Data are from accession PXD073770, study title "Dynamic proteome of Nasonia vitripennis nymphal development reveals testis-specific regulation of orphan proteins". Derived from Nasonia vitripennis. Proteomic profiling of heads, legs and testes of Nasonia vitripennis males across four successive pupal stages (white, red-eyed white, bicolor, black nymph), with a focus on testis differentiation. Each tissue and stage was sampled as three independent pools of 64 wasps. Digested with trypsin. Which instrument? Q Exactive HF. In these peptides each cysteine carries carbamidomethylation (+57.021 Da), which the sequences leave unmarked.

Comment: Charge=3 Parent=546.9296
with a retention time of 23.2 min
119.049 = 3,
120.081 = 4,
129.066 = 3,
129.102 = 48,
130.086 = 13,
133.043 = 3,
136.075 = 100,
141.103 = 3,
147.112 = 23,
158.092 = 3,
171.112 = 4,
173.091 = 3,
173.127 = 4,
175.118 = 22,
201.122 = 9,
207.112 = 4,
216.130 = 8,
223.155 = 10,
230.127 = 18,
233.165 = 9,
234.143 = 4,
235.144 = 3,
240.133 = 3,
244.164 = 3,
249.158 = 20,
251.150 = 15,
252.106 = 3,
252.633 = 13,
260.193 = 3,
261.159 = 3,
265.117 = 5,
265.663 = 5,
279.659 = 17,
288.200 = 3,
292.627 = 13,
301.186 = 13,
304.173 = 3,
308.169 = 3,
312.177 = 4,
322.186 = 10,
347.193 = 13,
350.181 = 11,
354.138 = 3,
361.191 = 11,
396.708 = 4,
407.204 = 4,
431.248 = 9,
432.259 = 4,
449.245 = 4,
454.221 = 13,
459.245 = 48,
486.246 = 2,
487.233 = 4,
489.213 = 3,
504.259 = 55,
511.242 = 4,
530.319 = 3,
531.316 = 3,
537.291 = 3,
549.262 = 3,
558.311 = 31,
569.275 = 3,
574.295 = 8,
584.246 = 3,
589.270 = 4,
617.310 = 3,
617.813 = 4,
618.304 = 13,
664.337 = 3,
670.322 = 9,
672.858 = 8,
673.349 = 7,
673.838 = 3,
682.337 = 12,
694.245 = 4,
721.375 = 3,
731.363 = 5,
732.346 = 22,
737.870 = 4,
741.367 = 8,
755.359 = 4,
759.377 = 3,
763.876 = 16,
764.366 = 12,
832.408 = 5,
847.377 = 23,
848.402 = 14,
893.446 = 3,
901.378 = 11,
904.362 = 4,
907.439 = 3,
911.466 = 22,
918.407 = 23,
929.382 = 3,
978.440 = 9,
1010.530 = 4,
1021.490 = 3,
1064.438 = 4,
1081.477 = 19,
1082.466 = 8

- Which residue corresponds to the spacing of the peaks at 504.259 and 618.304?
  Taking the difference yields 114.045, in agreement with asparagine (N), residue mass 114.043.

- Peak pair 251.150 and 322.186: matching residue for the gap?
  The difference is 71.036, which corresponds to alanine (A), residue mass 71.037.

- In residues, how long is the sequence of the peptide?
  Residues: 14.

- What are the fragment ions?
  175.118 (y1+ +R) | 407.204 (y3+ +TM) | 504.259 (y4+ +P) | 252.633 (y4++) | 618.304 (y5+ +N) | 732.346 (y6+ +N) | 847.377 (y7+ +D) | 918.407 (y8+ +A) | 1081.477 (y9+ +Y) | 251.150 (b2+ +HL) | 322.186 (b3+ +A) | 459.245 (b4+ +H) | 230.127 (b4++) | 558.311 (b5+ +V) | 279.659 (b5++) | 721.375 (b6+ +Y) | 361.191 (b6++) | 396.708 (b7++ +A) | 907.439 (b8+ +D) | 454.221 (b8++) | 1021.490 (b9+ +N) | 511.242 (b9++) | 158.092 (y1-NH3+) | 486.246 (y4-H2O+) | 487.233 (y4-NH3+) | 901.378 (y8-NH3+) | 1064.438 (y9-NH3+) | 304.173 (b3-H2O+) | 223.155 (a2+) | 431.248 (a4+) | 530.319 (a5+) | 308.169 (int AHV) | 136.075 (Y immonium)

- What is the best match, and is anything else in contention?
  HLAHVYADNNPTMR
P(correct): 99%
Not ruled out: none found
Another precursor seems to contribute: IYESHVGIATQEHR (3+, m/z 547.28): 312.177 (y2+) | 569.275 (y4+) | 670.322 (y5+) | 911.466 (y8+) | 1010.530 (y9+)